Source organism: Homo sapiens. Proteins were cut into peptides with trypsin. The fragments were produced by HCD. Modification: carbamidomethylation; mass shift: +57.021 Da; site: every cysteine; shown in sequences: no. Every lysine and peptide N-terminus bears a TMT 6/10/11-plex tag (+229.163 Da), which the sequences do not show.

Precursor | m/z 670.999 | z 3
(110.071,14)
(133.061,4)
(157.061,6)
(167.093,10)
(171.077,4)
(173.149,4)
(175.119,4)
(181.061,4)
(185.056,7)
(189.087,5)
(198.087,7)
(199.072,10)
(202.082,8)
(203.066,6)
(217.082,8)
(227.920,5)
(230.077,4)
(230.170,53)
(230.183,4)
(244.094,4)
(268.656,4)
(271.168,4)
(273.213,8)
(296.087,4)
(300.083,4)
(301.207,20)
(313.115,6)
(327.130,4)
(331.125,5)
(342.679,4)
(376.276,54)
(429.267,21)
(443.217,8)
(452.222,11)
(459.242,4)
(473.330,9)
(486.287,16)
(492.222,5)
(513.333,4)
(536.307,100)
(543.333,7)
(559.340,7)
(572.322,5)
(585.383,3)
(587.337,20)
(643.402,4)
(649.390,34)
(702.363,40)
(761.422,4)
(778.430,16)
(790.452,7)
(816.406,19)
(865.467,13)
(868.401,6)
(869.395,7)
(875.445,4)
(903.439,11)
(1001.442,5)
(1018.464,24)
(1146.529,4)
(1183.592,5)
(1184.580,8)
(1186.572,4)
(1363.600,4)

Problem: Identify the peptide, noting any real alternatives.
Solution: {"AQGTDNSDQSEICK": "secure"}

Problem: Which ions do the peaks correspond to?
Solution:
y1: 376.276
y2: 536.307
y2²⁺: 268.656
y3: 649.390
y4: 778.430
y5: 865.467
b1: 301.207
b2: 429.267
b3: 486.287
b4: 587.337
b5: 702.363
b6: 816.406
b7: 903.439
b8: 1018.464
b9: 1146.529
b8-NH3: 1001.442
a1: 273.213
a4: 559.340
a7: 875.445
int(SD-H2O): 185.056
int(TD-CO): 189.087
int(TD-H2O): 199.072
int(NS): 202.082
int(SD): 203.066
int(TD): 217.082
int(DN): 230.077
int(DQ): 244.094
int(TDN-H2O): 313.115
int(TDN): 331.125
intact tag: 230.170

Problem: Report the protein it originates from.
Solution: Thyroid receptor-interacting protein 11 (TRIP11, Q15643), residues 200 to 213.

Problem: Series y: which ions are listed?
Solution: y1, y2, y3, y4 and y5.

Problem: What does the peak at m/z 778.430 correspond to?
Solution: The peak at m/z 778.430 comes from y4, that is, the last 4 residues (EICK), charge 1+.